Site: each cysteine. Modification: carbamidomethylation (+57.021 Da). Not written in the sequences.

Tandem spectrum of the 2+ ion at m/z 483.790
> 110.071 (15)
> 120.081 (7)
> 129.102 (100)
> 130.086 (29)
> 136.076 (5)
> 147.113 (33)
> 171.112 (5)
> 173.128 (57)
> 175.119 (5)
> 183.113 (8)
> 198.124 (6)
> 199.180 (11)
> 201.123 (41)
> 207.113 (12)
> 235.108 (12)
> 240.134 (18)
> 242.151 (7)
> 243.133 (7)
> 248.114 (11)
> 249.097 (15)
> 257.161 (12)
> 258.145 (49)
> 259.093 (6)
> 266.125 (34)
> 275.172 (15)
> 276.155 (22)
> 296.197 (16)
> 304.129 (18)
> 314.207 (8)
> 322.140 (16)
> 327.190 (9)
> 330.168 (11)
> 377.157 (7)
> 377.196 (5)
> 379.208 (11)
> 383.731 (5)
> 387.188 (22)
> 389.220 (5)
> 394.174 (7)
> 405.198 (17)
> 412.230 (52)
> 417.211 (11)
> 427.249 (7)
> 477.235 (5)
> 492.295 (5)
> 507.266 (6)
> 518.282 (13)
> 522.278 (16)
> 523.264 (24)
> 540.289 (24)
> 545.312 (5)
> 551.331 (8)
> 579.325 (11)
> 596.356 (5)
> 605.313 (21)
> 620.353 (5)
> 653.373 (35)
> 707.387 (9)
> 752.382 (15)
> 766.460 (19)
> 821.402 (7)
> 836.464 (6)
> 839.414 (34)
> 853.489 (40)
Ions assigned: 147.113 -> y1 | 275.172 -> y2 | 412.230 -> y3 | 540.289 -> y4 | 653.373 -> y5 | 327.190 -> y5 2+ | 766.460 -> y6 | 383.731 -> y6 2+ | 853.489 -> y7 | 427.249 -> y7 2+ | 201.123 -> b2 | 314.207 -> b3 | 129.102 -> y1-H2O | 130.086 -> y1-NH3 | 257.161 -> y2-H2O | 258.145 -> y2-NH3 | 522.278 -> y4-H2O | 523.264 -> y4-NH3 | 836.464 -> y7-NH3 | 183.113 -> b2-H2O | 296.197 -> b3-H2O | 173.128 -> a2 | 242.151 -> IQ internal | 266.125 -> QH internal | 379.208 -> IQH internal | 492.295 -> LIQH internal | 507.266 -> IQHQ internal | 110.071 -> imm. H
Sequences that fit:
1. ISLIQHQK (confidence 0.99)
Mods: none; Formula: C43H75N13O12; Calculated monoisotopic mass: 965.5658 Da; Explained intensity: 63%; Order taken from the database: none
Looks chimeric with: KSFSLEEK [z=2] - 276.155 -> y2 | 405.198 -> y3 | 518.282 -> y4 | 605.313 -> y5 | 752.382 -> y6 | 821.402 -> b7 | 839.414 -> y7

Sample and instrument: Conditions of this sample: run type: standard. Note that fragmentation was by HCD. The sample consists of synthetic peptides.